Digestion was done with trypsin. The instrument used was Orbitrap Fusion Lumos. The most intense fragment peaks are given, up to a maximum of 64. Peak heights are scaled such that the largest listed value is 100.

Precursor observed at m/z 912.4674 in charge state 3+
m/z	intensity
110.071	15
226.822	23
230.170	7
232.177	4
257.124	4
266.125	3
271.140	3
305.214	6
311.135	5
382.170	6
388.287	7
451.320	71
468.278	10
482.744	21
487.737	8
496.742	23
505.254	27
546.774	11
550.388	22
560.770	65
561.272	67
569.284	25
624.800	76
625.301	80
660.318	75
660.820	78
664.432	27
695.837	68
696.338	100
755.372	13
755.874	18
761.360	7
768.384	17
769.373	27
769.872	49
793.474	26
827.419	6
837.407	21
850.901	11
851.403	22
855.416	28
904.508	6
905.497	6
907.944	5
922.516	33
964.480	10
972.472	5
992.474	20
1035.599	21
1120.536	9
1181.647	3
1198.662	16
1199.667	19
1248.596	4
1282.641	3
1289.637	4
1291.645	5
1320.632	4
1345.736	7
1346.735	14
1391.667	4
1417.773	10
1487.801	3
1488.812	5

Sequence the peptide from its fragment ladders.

The neutral mass of the precursor (m/z 912.4674, 3+) is 2734.380 Da.

y ions, from the C-terminus, starting at water plus a proton (19.018):
y1 451.320: +432.302 = K(+304.21)
y2 550.388: +99.068 = V
y3 664.432: +114.044 = N
y4 793.474: +129.042 = E
y5 922.516: +129.042 = E
y6 1035.599: +113.083 = L/I
y7 1198.662: +163.063 = Y
y8 1345.736: +147.074 = F
y10 1487.801: +142.065 = maybe A + A
What is left from the last y ion to MH+: 1247.59 = an unread stretch

b fragments, read from the N-terminus, starting with one proton (1.007):
b1 468.278: +467.271 = Y with the terminal +304.21
b(n) 768.384: +300.106 = possibly H + Y, or N + W
b(n) 855.416: +87.032 = S
b(n) 992.474: +137.058 = H
b(n) 1120.536: +128.062 = Q
b(n) 1248.596: +128.060 = Q

Reading, N- to C-terminus: (tmtpro)-Y[300.106 Da]SHQQ[142.065 Da]FYLEENVK(tmtpro) (unresolved stretches are given as masses). L = Leu or Ile.

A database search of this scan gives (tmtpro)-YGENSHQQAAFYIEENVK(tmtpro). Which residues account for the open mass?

300.106: GEN, 300.107 by calculation
142.065: AA, 142.074 by calculation
The peptide's calculated mass is 2734.385 Da.

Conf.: almost certain
Assignments: y1 451.320; y2 550.388; y3 664.432; y4 793.474; y5 922.516; y6 1035.599; y7 1198.662; y8 1345.736; y10 1487.801; b1 468.278; b4 768.384; b5 855.416; b6 992.474; b6++ 496.742; b7 1120.536; b7++ 560.770; b8 1248.596; b8++ 624.800; b9++ 660.318; b10++ 695.837; b11++ 769.373; b12++ 850.901; y5-H2O 904.508; y5-NH3 905.497; y7-NH3 1181.647; b5-H2O 837.407; b6-H2O++ 487.737; a5 827.419; a6 964.480; int QQ 257.124; int HQ 266.125; int QAA 271.140; immonium H 110.071; cleaved tag 305.214; b7++ iso1 561.272; b8++ iso1 625.301; b9++ iso1 660.820; b10++ iso1 696.338; b11++ iso1 769.872; b12++ iso1 851.403; y7 iso1 1199.667; y10 iso1 1488.812